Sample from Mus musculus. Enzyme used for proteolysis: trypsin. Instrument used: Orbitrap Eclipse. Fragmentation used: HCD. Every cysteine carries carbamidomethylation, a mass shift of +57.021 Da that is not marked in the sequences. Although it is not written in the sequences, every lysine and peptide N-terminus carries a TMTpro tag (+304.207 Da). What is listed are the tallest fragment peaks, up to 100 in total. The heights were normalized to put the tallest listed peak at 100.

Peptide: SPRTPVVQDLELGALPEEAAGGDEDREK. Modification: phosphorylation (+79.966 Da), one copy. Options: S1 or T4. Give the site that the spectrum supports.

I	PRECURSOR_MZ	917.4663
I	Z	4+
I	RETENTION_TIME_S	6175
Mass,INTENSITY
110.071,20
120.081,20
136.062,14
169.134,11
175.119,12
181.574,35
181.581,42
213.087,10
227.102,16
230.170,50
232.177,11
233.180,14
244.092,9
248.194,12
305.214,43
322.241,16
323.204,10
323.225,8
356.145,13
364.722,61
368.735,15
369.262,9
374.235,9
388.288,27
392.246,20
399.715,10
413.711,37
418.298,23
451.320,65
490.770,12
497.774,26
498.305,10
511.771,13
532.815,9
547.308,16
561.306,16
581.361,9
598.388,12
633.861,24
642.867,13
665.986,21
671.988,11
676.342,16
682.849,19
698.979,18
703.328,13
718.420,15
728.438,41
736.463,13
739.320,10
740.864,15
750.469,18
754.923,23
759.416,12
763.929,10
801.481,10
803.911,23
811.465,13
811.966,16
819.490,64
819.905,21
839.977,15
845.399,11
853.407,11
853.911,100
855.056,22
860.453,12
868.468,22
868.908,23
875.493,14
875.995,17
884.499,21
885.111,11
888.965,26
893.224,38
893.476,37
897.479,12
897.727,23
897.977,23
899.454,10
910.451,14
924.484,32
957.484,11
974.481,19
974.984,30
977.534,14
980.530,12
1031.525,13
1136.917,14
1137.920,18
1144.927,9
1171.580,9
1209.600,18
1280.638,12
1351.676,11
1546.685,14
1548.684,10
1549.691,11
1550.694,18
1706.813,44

The modification is placed on T4, which gives SPRT(ph)PVVQDLELGALPEEAAGGDEDREK. The fragment evidence, b3++ at 323.204 and b1 at 392.246, agrees with T4 but not with S1.

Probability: 98%
Fragment matches:
305.214,whole tag
323.204,b3++
356.145,PEE internal
364.722,b4-H3PO4++
368.735,y3++
392.246,b1
413.711,b4++
451.320,y1
490.770,y5++
511.771,b6++
561.306,b7++
633.861,b9-H3PO4++
676.342,y10++
682.849,b9++
728.438,b4-H3PO4
736.463,y3
740.864,y11++
754.923,b11-H3PO4++
803.911,b11++
811.465,b12-H3PO4++
811.966,b12-H3PO4++ iso1
839.977,b13-H3PO4++
845.399,y13-NH3++
853.911,y13++
860.453,b12++
875.493,b14-H3PO4++
875.995,b14-H3PO4++ iso1
888.965,b13++
910.451,y14++
924.484,b14++
974.481,y16++
974.984,y16++ iso1
980.530,y5
1209.600,y8
1280.638,y9
1351.676,y10
1706.813,y13